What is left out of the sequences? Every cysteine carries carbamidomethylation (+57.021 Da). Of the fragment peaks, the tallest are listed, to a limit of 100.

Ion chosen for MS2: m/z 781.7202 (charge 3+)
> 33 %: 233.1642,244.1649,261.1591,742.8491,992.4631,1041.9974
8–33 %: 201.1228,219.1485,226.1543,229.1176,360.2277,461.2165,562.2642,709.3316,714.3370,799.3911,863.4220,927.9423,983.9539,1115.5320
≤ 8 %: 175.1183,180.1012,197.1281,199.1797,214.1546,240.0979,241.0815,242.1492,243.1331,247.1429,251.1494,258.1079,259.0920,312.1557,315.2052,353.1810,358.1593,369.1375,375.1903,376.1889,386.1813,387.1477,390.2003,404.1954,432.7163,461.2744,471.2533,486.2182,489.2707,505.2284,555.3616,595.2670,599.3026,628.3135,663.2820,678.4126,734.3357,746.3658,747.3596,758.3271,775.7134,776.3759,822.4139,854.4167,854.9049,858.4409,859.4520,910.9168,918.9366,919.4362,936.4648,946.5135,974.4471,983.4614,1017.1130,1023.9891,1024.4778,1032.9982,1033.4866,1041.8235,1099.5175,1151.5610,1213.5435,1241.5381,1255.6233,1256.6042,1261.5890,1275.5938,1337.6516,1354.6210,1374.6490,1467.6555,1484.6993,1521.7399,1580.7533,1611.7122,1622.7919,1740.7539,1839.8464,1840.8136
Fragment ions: 233.1642: a2 | 261.1591: b2 | 1041.9974: y18^2 | 992.4631: y17^2 | 244.1649: y2 | 742.8491: y13^2 | 927.9423: y16^2 | 799.3911: y14^2 | 863.4220: y15^2 | 709.3316: y6 | 226.1543: y2-H2O | 562.2642: y5 | 1115.5320: y19^2 | 229.1176: internal VE | 219.1485: internal FV-CO | 201.1228: internal VE-CO | 360.2277: b3 | 983.9539: y17-NH3^2 | 461.2165: y4 | 714.3370: y12^2 | 854.9049: y15-NH3^2 | 919.4362: y8-NH3 | 983.4614: y17-H2O^2 | 1033.4866: y18-NH3^2 | 247.1429: internal FV | 369.1375: internal EEQ-H2O | 404.1954: y3 | 358.1593: internal VEE | 822.4139: y7 | 918.9366: y16-H2O^2 | 258.1079: internal EQ | 241.0815: internal EE-H2O | 486.2182: internal VEEQ | 628.3135: y10^2 | 387.1477: internal EEQ | 489.2707: b4 | 376.1889: internal FVE | 1484.6993: y13 | 1032.9982: y18-H2O^2 | 1521.7399: b13 | 240.0979: internal EQ-H2O | 259.0920: internal EE | 854.4167: y15-H2O^2 | 746.3658: b6 | 1255.6233: y10 | 214.1546: internal QI-CO | 505.2284: internal FVEE | 734.3357: y13-NH3^2 | 1580.7533: y14-NH3 | 859.4520: b7 | 775.7134: parent-H2O^3 | 461.2744: a4 | 936.4648: y8 | 1467.6555: y13-NH3 | 1099.5175: y9 | 242.1492: internal QI
Best candidate: LFVEEQIGGDRYNIFTGCPK
Posterior probability: 99%
Modifications: only the fixed ones
Formula: C105H159N27O32S
Calculated monoisotopic mass: 2342.1365 Da
Matched intensity: 88%
Bonds covered: 17 of 19
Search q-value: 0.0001
Measured neutral mass: 2342.139 Da

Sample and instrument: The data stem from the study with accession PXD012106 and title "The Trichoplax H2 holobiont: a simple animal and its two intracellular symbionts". The sample under study is from Trichoplax sp. H2. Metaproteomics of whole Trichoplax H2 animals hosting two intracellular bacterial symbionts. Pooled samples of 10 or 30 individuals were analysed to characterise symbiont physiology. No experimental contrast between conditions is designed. Conditions of this sample: material: whole animals. For digestion, trypsin was used. These are HCD spectra acquired on Q Exactive.